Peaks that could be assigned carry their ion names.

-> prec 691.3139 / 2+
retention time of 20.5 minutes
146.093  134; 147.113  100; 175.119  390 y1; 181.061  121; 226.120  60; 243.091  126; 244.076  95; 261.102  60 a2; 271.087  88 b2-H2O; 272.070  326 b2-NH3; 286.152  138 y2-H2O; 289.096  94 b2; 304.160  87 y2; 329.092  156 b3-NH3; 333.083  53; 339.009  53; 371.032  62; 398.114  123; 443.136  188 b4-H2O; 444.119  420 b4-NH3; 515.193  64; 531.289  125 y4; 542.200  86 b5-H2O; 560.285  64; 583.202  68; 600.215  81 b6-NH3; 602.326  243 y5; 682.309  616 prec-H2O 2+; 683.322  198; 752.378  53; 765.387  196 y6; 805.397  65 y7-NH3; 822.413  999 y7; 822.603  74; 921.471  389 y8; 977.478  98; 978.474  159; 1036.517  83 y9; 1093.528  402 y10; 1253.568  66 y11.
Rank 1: QC(+57.02)GDVGYANIER (confidence 0.99)
Chemical formula: C56H88N18O21S
Calculated monoisotopic mass: 1380.6092 Da
Intensity explained: 76%
Backbone bonds with an ion: 10 of 11
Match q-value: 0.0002
Observed mass: 1380.613 Da
Order not fixed by the main ion series: N9-I10

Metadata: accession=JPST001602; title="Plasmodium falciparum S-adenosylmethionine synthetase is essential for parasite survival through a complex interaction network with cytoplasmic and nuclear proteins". Sample details: organism: Plasmodium falciparum; strain: NF54; extract: streptavidin pull-down of biotinylated proteins; method: nanoLC-MS/MS Orbitrap Exploris 480 DDA positive mode. Protease for the digest: trypsin. Note that fragmentation was by HCD.